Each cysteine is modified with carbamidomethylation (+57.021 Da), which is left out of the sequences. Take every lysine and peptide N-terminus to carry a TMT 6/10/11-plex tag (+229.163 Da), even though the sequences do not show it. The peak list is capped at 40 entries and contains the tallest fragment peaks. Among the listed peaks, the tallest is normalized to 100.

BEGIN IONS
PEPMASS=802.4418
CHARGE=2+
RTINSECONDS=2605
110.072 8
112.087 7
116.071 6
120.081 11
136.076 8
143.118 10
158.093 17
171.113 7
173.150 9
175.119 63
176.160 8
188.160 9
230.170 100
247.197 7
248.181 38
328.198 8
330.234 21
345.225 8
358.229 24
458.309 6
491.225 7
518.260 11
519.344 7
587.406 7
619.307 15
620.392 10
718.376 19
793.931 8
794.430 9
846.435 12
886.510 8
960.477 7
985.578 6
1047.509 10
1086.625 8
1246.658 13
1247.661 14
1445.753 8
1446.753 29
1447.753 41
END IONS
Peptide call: QCTVQNSVLGIR
ID confidence: 99%
Other candidates: nothing close
Modified residues: only the fixed ones; Mass error: -1.5 ppm; Share of listed intensity explained: 66%; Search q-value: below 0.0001; Organism: Synechococcus elongatus; Measured neutral mass: 1602.869 Da; Order not fixed by the main ion series: G10-I11
Fragment annotation: immonium R-NH3 = 112.087, int LG-CO = 143.118, y1-NH3 = 158.093, int LG = 171.113, y1 = 175.119, tag ion = 230.170, y3-NH3 = 328.198, a1 = 330.234, y3 = 345.225, b1 = 358.229, y4 = 458.309, b2 = 518.260, b3 = 619.307, b4 = 718.376, parent-NH3 2+ = 793.931, parent-NH3 2+ 13C = 794.430, b5 = 846.435, y8 = 886.510, b6 = 960.477, y9 = 985.578, b7 = 1047.509, y10 = 1086.625, y11 = 1246.658, y11 13C = 1247.661

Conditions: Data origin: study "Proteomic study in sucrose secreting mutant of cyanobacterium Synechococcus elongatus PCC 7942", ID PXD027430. The biological source of the sample is Synechococcus elongatus PCC 7942 = FACHB-805. Sample details: strain: PCC 7942. Digest: trypsin. Instrument for these spectra: Q Exactive HF.